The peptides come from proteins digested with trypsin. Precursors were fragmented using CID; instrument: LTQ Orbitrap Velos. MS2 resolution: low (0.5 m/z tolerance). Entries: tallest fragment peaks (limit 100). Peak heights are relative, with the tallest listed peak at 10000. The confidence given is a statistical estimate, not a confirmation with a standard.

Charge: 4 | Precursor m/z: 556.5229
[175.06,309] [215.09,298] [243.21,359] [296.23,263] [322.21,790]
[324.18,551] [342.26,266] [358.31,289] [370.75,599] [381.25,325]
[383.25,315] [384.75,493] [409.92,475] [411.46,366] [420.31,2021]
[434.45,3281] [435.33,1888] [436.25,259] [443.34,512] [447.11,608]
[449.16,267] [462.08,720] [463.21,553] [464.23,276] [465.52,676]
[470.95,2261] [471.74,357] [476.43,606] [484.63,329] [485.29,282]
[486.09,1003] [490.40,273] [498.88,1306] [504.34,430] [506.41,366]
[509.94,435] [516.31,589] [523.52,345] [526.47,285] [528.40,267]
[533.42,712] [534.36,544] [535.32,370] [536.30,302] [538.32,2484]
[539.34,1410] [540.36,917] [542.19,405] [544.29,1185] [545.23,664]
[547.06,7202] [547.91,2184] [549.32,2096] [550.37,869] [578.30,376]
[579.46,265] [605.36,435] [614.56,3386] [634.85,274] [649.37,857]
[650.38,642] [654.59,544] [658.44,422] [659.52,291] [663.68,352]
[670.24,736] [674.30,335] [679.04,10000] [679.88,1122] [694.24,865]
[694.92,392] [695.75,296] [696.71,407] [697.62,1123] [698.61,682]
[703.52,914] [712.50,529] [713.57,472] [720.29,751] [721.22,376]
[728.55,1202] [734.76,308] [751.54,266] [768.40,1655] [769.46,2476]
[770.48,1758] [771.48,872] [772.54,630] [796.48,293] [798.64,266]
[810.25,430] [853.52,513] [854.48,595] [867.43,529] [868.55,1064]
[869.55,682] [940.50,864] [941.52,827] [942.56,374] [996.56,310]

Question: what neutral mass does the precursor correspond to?
From (m/z − 1.00728) × 4 we get 2222.062 Da.

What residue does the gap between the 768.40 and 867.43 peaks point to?
Measured gap 99.03 versus residue mass 99.07: a match to valine (V).

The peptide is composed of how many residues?
17 residues long.

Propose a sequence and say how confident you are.
DFRGEYVEIYNEELYRK, probability 0.98

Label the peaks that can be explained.
614.56	y_9(2+)
679.04	y_10(2+)
728.55	y_11(2+)
486.09	y_11(3+)
703.52	y_16(3+)
768.40	b_6
867.43	b_7
434.45	b_7(2+)
996.56	b_8
498.88	b_8(2+)
694.24	b_11(2+)